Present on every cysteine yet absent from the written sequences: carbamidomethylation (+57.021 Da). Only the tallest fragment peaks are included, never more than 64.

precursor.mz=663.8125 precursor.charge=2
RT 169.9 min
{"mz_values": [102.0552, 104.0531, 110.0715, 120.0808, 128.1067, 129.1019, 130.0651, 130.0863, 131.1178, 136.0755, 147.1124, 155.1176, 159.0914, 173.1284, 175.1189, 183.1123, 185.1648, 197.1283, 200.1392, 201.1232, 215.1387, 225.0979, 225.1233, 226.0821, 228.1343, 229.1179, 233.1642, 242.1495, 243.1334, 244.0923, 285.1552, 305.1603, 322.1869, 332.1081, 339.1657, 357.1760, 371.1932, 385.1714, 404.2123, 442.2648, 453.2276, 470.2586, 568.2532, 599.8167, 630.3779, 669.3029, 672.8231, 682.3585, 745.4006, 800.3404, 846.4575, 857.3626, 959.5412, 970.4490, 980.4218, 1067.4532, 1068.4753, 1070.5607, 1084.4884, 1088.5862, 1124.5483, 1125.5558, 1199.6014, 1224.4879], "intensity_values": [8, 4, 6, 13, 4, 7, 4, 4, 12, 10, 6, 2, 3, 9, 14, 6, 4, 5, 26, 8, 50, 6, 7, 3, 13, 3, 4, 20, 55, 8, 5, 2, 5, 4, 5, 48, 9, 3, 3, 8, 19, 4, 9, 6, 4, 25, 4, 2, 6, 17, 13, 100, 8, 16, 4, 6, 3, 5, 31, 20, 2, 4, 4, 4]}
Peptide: LENLGMTDMFR
Match probability: 99%
Modifications: none; Calculated monoisotopic mass: 1325.6108 Da; Share of listed intensity explained: 68%; Protein match: Plasminogen activator inhibitor 1 (SERPINE1, P05121); Position in protein: 313-323; Residues whose order the peaks leave open: L1-E2
Fragment ions: 175.1189 -> y1, 322.1869 -> y2, 453.2276 -> y3, 568.2532 -> y4, 669.3029 -> y5, 800.3404 -> y6, 857.3626 -> y7, 970.4490 -> y8, 1084.4884 -> y9, 243.1334 -> b2, 357.1760 -> b3, 470.2586 -> b4, 305.1603 -> y2-NH3, 1067.4532 -> y9-NH3, 225.1233 -> b2-H2O, 339.1657 -> b3-H2O, 215.1387 -> a2, 442.2648 -> a4, 200.1392 -> int(NL-CO), 226.0821 -> int(EN-H2O), 228.1343 -> int(NL), 244.0923 -> int(EN), 285.1552 -> int(NLG), 102.0552 -> immonium E, 104.0531 -> immonium M, 120.0808 -> immonium F

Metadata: Source organism: Homo sapiens. Experimental condition: material: peripheral blood mononuclear cell nuclear extract; treatment: none (nuclear proteome); extract: nuclear extract, FASP digest; method: label-free, SAX fractionation; fraction: SAX pH 6. Peptide fragmentation: HCD.